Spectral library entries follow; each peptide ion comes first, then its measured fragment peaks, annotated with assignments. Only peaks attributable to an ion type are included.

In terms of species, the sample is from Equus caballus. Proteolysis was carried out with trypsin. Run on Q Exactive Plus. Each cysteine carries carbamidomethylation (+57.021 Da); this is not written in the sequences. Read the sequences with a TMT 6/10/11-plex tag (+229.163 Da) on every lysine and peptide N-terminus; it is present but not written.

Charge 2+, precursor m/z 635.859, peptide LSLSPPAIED
102.055 : 0.086 Imm-E; 134.045 : 0.318 y1; 230.170 : 0.278 intact tag; 245.076 : 0.617 y2-H2O; 263.085 : 0.075 y2; 266.149 : 0.250 internal PPA; 315.259 : 0.084 a1; 343.253 : 0.156 b1
379.234 : 0.082 internal PPAI; 430.286 : 0.261 b2; 515.374 : 0.096 a3; 525.361 : 0.044 b3-H2O; 543.370 : 0.325 b3; 602.406 : 0.105 a4; 612.391 : 0.506 b4-H2O; 630.401 : 1.000 b4
641.312 : 0.115 y6; 867.549 : 0.146 a7; 895.544 : 0.448 b7; 1008.630 : 0.059 b8
Reliability: near certain, 99%

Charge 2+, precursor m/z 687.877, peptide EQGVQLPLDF
101.071 : 0.131 Imm-Q; 120.081 : 0.171 Imm-F; 166.086 : 0.131 y1; 183.149 : 0.687 internal LP-CO; 186.087 : 0.023 internal QG; 201.124 : 0.025 internal LD-CO; 211.144 : 0.328 internal LP; 229.118 : 0.073 internal LD
230.170 : 0.142 intact tag; 263.102 : 0.027 y2-H2O; 281.112 : 0.125 y2; 285.155 : 0.021 internal QGV; 326.170 : 0.461 internal PLD; 331.217 : 0.035 a1; 359.212 : 0.126 b1; 394.196 : 0.028 y3
439.255 : 0.035 internal LPLD; 459.275 : 0.018 a2; 487.270 : 0.107 b2; 491.249 : 0.171 y4; 544.292 : 0.364 b3; 615.366 : 0.200 a4; 643.360 : 0.475 b4; 743.425 : 0.152 a5
754.394 : 0.018 b5-NH3; 771.418 : 1.000 b5; 856.507 : 0.092 a6; 884.502 : 0.373 b6
Reliability: near certain, 99%